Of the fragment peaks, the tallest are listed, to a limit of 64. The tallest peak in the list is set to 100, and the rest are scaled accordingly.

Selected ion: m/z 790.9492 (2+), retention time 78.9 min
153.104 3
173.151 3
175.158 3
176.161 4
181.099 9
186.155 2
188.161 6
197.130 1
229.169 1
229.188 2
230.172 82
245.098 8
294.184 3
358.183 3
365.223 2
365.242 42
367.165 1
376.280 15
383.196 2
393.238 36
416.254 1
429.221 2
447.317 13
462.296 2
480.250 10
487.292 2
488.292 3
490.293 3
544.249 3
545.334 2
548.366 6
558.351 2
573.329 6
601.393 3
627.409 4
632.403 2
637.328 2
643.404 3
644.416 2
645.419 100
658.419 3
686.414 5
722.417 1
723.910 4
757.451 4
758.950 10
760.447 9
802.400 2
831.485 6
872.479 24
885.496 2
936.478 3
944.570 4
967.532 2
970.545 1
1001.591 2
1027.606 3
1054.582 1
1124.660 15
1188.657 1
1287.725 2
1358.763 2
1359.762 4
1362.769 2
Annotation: 376.280 [y1], 447.317 [y2], 548.366 [y3], 645.419 [y4], 760.447 [y5], 831.485 [y6], 944.570 [y7], 1188.657 [y9], 393.238 [b1], 490.293 [b2], 637.328 [b3], 936.478 [b6], 627.409 [y4-H2O], 1027.606 [y8-CH4SO], 1124.660 [y9-CH4SO], 573.329 [b3-CH4SO], 686.414 [b4-CH4SO], 757.451 [b5-CH4SO], 872.479 [b6-CH4SO], 365.242 [a1], 462.296 [a2], 758.950 [prec-CH4SO++], 245.098 [internal PM(ox)], 358.183 [internal PM(ox)L], 429.221 [internal PM(ox)LA], 544.249 [internal PM(ox)LAD], 230.172 [intact tag]
Peptide matches:
  (tmt)-YPM(ox)LADPTAK(tmt)	firm
PTMs: a TMT 6/10/11-plex tag on the N-terminus, oxidation on M3 and a TMT 6/10/11-plex tag on K10
Molecular formula: C66[13C]8H119N13[15N]2O20S
Precursor error: +9.7 ppm
Intensity explained: 80%
Bond coverage: 9 of 9
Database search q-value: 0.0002
Source protein: Alkyl hydroperoxide reductase C (Dhaf_0476, B8FTZ4)
Observed mass: 1579.884 Da

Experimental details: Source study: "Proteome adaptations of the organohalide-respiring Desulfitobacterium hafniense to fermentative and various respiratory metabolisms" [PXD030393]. The analysed material came from Desulfitobacterium hafniense DCB-2. Sample conditions: strain: DCB-2; material: cells; extract: OFF-Gel peptide fraction; fraction: 07. Peptides were produced with trypsin as the protease. Instrument: Orbitrap Fusion Lumos (fragmentation by HCD).